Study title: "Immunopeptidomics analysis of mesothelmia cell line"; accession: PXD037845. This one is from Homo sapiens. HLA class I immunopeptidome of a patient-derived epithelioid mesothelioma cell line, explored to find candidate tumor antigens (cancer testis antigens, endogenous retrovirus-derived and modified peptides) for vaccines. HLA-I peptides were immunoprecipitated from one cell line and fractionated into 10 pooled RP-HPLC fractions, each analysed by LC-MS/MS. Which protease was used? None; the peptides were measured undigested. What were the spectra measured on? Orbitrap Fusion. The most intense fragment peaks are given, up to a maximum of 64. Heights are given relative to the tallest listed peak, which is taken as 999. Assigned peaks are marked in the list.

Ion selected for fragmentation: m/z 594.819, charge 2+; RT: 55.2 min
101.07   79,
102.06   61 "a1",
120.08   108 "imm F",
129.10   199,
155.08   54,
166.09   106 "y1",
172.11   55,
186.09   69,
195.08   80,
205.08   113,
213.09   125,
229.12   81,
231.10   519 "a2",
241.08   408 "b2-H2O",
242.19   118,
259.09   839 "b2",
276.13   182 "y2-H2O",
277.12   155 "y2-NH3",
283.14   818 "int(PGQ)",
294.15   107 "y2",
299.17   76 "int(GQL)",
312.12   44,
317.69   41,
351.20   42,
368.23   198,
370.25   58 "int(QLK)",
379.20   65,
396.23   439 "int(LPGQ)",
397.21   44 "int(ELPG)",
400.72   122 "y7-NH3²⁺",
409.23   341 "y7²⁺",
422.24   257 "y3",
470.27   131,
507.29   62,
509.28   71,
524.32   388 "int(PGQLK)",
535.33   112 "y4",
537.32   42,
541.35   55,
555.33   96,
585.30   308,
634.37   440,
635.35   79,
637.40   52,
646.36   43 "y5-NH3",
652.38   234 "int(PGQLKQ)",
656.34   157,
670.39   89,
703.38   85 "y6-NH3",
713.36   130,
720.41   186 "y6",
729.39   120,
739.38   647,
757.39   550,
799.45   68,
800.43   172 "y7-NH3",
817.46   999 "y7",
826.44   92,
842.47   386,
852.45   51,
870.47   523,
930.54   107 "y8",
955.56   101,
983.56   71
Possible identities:
* EELPGQLKQF 99%
Formula: C54H85N13O17; Explained intensity: 55%; Backbone bonds with an ion: 7 of 9; Protein: Glutathione S-transferase Mu 3 (GSTM3, P21266); Taxon: Homo sapiens; Observed mass: 1187.623 Da